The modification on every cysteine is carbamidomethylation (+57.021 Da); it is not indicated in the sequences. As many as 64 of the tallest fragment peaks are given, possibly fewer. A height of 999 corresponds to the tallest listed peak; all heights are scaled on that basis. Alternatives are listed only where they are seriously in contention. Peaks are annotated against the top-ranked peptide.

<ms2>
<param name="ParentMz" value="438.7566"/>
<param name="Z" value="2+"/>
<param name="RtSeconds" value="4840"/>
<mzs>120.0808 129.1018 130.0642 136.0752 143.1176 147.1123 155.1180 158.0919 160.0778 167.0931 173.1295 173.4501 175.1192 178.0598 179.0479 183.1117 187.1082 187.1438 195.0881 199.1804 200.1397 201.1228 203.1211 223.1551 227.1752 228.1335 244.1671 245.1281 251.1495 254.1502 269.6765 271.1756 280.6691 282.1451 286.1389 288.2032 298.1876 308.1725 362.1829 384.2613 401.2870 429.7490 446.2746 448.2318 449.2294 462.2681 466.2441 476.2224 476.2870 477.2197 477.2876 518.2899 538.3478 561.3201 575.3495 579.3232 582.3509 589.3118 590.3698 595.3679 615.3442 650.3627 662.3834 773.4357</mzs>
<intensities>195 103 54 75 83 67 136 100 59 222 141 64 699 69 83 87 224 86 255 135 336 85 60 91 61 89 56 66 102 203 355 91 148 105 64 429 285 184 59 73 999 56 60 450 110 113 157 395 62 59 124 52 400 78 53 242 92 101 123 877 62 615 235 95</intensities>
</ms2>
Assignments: 175.1192: y1 +R, 288.2032: y2 +L, 401.2870: y3 +L, 538.3478: y4 +H, 269.6765: y4^2+, 595.3679: y5 +G, 298.1876: y5^2+, 282.1451: b3 +[Gln->pyro-Glu]-QGI, 476.2224: b5 +GH, 589.3118: b6 +L, 158.0919: y1-NH3, 271.1756: y2-NH3, 384.2613: y3-NH3, 254.1502: a3, 448.2318: a5, 429.7490: prec-H2O^2+, 167.0931: internal GH-CO, 195.0881: internal GH, 199.1804: internal LL-CO, 223.1551: internal HL-CO, 227.1752: internal LL, 228.1335: internal GIG, 251.1495: internal HL, 308.1725: internal IGH
Matches:
  [Gln->pyro-Glu]-QGIGHLLR (0.99)
PTMs: cyclisation to pyroglutamate on the N-terminus
Theoretical neutral mass: 875.4977 Da
Share of listed intensity explained: 59%
Cleavages seen: 5 of 7
Species: Homo sapiens
Residues the ladder does not order: Q1-I3

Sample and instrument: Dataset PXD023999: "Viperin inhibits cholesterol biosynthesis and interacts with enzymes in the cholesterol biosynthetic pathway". The sample was taken from Homo sapiens. The sample was digested using trypsin. MS2 spectra: HCD, acquired on Orbitrap Fusion.